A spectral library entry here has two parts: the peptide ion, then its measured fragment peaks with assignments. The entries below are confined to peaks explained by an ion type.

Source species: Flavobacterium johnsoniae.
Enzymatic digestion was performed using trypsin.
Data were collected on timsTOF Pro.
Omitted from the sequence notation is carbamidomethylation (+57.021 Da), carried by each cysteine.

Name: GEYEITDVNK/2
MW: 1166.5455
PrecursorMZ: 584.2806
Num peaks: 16
261.155 5 y2
265.120 14 EY-CO internal
293.112 23 EY internal
350.133 17 b3
360.220 5 y3
406.195 15 YEI internal
451.179 3 a4
475.251 24 y4
479.180 10 b4
558.281 14 y5-H2O
576.302 50 y5
675.297 4 b6-H2O
689.385 100 y6
818.426 44 y7
964.457 4 y8-NH3
981.488 43 y8
Conf.: 0.99

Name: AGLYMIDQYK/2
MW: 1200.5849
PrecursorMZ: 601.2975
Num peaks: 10
295.109 5 YM internal
310.177 10 y2
420.227 4 y3-H2O
438.237 8 y3
536.241 7 y4-NH3
553.261 28 y4
666.345 65 y5
797.387 100 y6
960.450 76 y7
1130.551 11 y9
Conf.: 0.99

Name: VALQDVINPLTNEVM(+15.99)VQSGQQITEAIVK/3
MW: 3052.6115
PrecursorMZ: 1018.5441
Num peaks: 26
273.121 9 QSG internal
527.290 10 b5
559.354 18 y5
587.333 7 y11++
608.339 10 b6-H2O
626.347 24 b6
660.396 24 y6
722.399 8 b7-NH3
739.431 39 b7
773.482 20 y7
823.930 18 y15++
853.480 76 b8
901.532 8 y8
1029.583 15 y9
1063.619 26 b10
1086.605 12 y10
1158.108 33 y21++
1173.634 25 y11
1283.701 9 y12-H2O
1301.706 17 y12
1506.806 14 b14
1547.826 27 y14
1880.955 14 b17
2201.145 100 y20
2428.279 20 y22
2606.289 21 b24-H2O
Conf.: 0.99

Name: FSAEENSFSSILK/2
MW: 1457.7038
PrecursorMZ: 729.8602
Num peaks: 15
435.194 16 b4
547.345 27 y5
564.226 16 b5
604.300 11 y11-NH3++
612.812 20 y11++
694.412 18 y6
765.306 10 b7
781.458 19 y7
895.481 63 y8
1024.533 59 y9
1153.585 22 y10
1182.509 10 b11-NH3
1206.597 5 y11-H2O
1224.607 9 y11
1458.720 100 precursor
Conf.: 0.99